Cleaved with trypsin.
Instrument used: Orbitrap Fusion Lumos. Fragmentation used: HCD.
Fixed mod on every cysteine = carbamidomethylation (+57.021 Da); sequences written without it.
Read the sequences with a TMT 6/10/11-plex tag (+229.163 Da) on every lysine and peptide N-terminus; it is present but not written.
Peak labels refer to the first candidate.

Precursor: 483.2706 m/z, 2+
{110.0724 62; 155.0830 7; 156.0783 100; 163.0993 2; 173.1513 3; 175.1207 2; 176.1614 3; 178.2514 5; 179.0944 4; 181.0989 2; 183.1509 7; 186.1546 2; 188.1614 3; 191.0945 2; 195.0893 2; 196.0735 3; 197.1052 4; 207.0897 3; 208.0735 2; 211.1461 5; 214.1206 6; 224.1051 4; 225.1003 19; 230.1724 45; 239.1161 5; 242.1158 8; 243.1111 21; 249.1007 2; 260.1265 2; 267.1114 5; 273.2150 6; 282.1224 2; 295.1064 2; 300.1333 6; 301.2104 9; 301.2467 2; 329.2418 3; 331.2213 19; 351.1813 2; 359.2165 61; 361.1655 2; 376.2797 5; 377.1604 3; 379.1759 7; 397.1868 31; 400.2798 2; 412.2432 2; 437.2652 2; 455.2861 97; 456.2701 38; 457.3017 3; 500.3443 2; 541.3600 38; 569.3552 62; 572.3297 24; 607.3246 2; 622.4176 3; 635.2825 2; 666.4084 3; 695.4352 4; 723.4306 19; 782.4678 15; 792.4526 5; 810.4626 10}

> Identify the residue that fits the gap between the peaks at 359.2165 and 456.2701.
The spacing comes out at 97.0536. That corresponds to proline (P), residue mass 97.0528.

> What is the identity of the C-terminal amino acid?
Histidine (H)

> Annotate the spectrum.
156.08 -> y1 | 110.07 -> imm(H) | 569.36 -> b3 | 359.22 -> b1 | 230.17 -> intact tag | 541.36 -> a3 | 456.27 -> b2 | 397.19 -> y4 | 243.11 -> y2 | 723.43 -> b5 | 331.22 -> a1 | 225.10 -> y2-H2O | 782.47 -> a6 | 810.46 -> b6 | 242.12 -> PGS internal | 379.18 -> y4-H2O | 155.08 -> PG internal | 183.15 -> PL-CO internal | 300.13 -> y3 | 792.45 -> b6-H2O | 211.15 -> PL internal | 695.44 -> a5 | 224.11 -> PGS-H2O internal | 666.41 -> b4 | 282.12 -> y3-H2O | 607.32 -> y6

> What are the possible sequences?
* EPLPGSH | almost certain

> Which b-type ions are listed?
b1, b2, b3, b4, b5 and b6.

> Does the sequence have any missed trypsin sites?
None.

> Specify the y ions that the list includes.
y1, y2, y3, y4 and y6.